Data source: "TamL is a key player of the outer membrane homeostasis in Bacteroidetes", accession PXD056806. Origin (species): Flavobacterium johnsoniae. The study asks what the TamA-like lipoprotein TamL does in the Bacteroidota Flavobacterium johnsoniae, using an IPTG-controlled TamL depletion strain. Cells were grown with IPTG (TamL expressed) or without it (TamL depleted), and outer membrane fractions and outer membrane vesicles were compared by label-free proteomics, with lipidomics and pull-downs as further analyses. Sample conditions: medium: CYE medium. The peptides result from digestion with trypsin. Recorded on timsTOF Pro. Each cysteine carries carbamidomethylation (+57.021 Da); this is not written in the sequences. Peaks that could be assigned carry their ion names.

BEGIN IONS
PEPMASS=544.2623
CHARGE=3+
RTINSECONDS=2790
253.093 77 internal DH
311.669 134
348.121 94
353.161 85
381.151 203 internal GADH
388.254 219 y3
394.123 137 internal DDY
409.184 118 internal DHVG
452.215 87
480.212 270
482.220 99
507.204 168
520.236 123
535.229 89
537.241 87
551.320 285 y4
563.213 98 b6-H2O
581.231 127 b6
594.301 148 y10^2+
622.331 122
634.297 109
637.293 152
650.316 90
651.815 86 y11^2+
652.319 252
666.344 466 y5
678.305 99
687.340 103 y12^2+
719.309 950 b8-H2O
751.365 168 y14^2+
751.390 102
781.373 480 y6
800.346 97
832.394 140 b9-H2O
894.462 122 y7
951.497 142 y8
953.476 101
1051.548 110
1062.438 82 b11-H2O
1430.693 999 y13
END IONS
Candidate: EAGADHVGLDDYLQK - 0.99
Modifications: none; Precursor mass error: +1.0 ppm; Intensity explained: 68%; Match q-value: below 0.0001; Protein's organism: Flavobacterium johnsoniae; Observed mass: 1629.765 Da